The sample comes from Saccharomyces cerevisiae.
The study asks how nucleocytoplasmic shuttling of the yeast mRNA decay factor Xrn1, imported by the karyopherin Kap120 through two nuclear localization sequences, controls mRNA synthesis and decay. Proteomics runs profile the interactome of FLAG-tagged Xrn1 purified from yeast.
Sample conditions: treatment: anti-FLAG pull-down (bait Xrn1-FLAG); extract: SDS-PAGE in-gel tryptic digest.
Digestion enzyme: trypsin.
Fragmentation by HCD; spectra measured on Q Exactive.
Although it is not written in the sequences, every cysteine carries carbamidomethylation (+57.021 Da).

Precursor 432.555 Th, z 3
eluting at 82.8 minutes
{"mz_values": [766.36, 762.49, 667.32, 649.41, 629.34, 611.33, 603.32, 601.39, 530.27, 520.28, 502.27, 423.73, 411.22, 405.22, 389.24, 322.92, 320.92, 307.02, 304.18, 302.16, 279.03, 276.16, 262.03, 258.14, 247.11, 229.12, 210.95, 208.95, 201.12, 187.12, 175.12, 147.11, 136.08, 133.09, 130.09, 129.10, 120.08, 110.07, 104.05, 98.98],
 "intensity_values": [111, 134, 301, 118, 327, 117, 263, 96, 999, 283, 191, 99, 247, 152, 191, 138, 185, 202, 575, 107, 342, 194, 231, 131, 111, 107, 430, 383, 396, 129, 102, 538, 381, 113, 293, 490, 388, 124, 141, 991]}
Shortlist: {"RFPEVM(ox)MLEK": "95%"}
Calculated monoisotopic mass: 1294.6414 Da | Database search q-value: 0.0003 | Source protein: Low-affinity Fe(2+) transport protein (FET4, P40988) | Position in protein: 543-552 | Taxon: Saccharomyces cerevisiae | Observed mass: 1294.643 Da | Order not shown by the fragments: R1-F2, P3-E4
Fragment assignments: y1 at 147.11, y2 at 276.16, y3 at 389.24, y4 at 520.28, y5 at 667.32, b2 at 304.18, b4 at 530.27, b5 at 629.34, y1-H2O at 129.10, y1-NH3 at 130.09, y2-H2O at 258.14, y4-H2O at 502.27, y5-CH4SO at 603.32, b5-H2O at 611.33, p-CH4SO 3+ at 411.22, internal-EV-CO at 201.12, internal-EV at 229.12, internal-VM(ox) at 247.11, M immonium at 104.05, F immonium at 120.08